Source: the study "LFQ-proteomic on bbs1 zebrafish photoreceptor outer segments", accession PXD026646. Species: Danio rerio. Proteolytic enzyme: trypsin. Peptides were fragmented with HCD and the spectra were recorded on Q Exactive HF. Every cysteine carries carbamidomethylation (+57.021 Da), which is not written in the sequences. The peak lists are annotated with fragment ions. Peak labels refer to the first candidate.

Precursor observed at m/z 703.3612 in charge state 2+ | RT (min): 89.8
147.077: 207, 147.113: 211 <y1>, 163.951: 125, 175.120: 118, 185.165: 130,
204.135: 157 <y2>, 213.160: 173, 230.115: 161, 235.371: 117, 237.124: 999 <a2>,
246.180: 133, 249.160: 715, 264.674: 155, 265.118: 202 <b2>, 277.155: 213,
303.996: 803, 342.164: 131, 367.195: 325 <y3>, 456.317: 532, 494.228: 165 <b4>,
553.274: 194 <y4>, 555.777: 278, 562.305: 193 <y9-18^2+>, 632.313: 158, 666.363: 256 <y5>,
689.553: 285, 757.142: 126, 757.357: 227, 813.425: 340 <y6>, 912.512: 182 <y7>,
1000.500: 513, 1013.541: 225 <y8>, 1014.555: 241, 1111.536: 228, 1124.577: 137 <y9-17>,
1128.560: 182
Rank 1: TYQTVFLWYGK (99%)
Chemical formula: C70H96N14O17
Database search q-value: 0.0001
Protein: Villin-like protein isoform X1 (vill, A0A8M9P642)
Location: 608-618
Species: Danio rerio
Measured neutral mass: 1404.708 Da